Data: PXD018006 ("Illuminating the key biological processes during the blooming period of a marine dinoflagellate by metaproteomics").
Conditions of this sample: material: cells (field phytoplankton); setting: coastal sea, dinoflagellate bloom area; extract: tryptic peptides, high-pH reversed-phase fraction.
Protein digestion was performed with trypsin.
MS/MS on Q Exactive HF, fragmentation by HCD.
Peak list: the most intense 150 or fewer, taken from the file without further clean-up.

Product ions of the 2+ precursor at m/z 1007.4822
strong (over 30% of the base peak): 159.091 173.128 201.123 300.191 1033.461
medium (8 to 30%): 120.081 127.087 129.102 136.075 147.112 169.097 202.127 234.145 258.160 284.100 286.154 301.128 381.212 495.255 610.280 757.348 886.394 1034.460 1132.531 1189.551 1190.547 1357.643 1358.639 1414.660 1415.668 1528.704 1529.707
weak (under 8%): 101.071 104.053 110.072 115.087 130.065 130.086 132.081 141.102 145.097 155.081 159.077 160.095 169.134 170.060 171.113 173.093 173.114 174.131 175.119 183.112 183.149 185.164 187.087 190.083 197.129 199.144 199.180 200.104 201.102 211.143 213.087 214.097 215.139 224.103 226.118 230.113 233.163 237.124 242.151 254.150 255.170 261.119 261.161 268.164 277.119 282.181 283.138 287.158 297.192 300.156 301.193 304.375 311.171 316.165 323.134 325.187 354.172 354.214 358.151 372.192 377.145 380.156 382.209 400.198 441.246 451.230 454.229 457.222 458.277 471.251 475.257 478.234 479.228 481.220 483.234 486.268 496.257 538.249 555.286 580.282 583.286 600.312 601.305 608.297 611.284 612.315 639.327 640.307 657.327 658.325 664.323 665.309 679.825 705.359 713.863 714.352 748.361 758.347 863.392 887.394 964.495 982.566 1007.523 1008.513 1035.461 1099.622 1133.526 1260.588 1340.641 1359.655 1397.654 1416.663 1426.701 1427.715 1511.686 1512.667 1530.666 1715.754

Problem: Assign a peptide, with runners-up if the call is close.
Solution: TVVWNGPAGVFEFDNFSK, probable, 90%

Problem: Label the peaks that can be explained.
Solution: 120.081 imm F; 127.087 internal GP-CO; 129.102 y1-H2O+; 130.086 y1-NH3+; 141.102 internal PA-CO; 147.112 y1+; 155.081 internal GP; 159.091 imm W; 160.095 imm W isotope; 169.097 internal PA; 173.128 a2+; 174.131 a2+ isotope; 183.112 b2-H2O+; 199.144 internal VV; 201.123 b2+; 202.127 b2+ isotope; 226.118 internal GPA; 234.145 y2+; 258.160 internal VW-CO; 277.119 internal FE; 282.181 b3-H2O+; 283.138 internal GPAG; 286.154 internal VW; 287.158 internal VW isotope; 300.191 b3+; 301.128 internal WN; 301.193 b3+ isotope; 325.187 internal PAGV; 358.151 internal WNG; 377.145 internal FDN; 381.212 y3+; 400.198 internal VWN; 457.222 internal VWNG; 458.277 a4+; 478.234 y4-NH3+; 486.268 b4+; 495.255 y4+; 496.257 y4+ isotope; 583.286 b5-NH3+; 600.312 b5+; 610.280 y5+; 611.284 y5+ isotope; 639.327 b6-H2O+; 640.307 b6-NH3+; 757.348 y6+; 758.347 y6+ isotope; 886.394 y7+; 887.394 y7+ isotope; 964.495 b10-NH3+; 1033.461 y8+; 1034.460 y8+ isotope; 1035.461 y8+ 2nd isotope; 1132.531 y9+; 1133.526 y9+ isotope; 1189.551 y10+; 1190.547 y10+ isotope; 1260.588 y11+; 1357.643 y12+; 1358.639 y12+ isotope; 1414.660 y13+; 1415.668 y13+ isotope; 1416.663 y13+ 2nd isotope; 1511.686 y14-NH3+; 1528.704 y14+; 1529.707 y14+ isotope

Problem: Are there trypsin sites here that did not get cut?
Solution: No site was missed.

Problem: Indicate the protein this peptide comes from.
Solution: Phosphoglycerate kinase (PCOR1329_LOCUS20722, A0ABN9RH77, Prorocentrum cordatum), residues 337 to 354.

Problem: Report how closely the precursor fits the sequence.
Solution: theoretical_mz=1007.4889; error=-6.6 ppm.

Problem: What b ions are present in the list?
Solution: b2, b3, b4 and b5.